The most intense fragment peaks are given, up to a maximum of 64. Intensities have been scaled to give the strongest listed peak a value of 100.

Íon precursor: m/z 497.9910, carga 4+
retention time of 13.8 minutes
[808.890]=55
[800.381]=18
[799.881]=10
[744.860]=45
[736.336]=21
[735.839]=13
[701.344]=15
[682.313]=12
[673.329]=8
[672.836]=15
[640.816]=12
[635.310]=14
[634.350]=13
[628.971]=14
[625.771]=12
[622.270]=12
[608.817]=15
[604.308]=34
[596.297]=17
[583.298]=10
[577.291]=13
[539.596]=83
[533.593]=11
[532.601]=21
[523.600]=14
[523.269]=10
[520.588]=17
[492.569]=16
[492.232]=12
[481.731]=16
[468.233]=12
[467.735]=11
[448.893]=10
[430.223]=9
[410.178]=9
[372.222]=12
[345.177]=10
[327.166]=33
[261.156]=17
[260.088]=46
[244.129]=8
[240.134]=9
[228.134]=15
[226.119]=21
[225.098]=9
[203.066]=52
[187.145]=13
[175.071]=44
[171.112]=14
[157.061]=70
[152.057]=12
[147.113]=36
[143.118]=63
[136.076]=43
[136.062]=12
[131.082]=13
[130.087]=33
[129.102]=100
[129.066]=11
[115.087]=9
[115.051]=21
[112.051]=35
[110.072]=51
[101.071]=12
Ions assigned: 101.07 is int. GA-CO | 110.07 is imm(H) | 129.07 is int. GA | 129.10 is y1-H2O | 130.09 is y1-NH3 | 131.08 is y2 2+ | 143.12 is int. GL-CO | 147.11 is y1 | 171.11 is int. GL | 175.07 is a2 | 203.07 is b2 | 225.10 is int. HS | 228.13 is int. IN | 244.13 is y2-NH3 | 260.09 is b3 | 261.16 is y2 | 448.89 is y12 3+ | 520.59 is y15 3+ | 539.60 is y16 3+ | 577.29 is y17 3+ | 596.30 is y18 3+ | 604.31 is y11 2+ | 672.84 is y12 2+ | 701.34 is y13 2+ | 744.86 is y14 2+ | 799.88 is y16-H2O 2+ | 800.38 is y16-NH3 2+ | 808.89 is y16 2+
Putative peptide: SDGLGASGHSSSTNRNSINK
Probability: 0.99
Chemical formula: C77H129N29O33; Explained intensity: 59%; From protein: BTB/POZ domain-containing protein 8 (BTBD8, Q5XKL5); Position in protein: 581-600; Taxon: Homo sapiens; Precursor neutral mass: 1987.935 Da; Order not fixed by the main ion series: S1-D2, S10-I18

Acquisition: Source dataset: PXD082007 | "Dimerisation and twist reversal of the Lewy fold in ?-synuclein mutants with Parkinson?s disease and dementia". Biological source: Homo sapiens. Digestion enzyme: trypsin. Spectra were acquired by HCD fragmentation.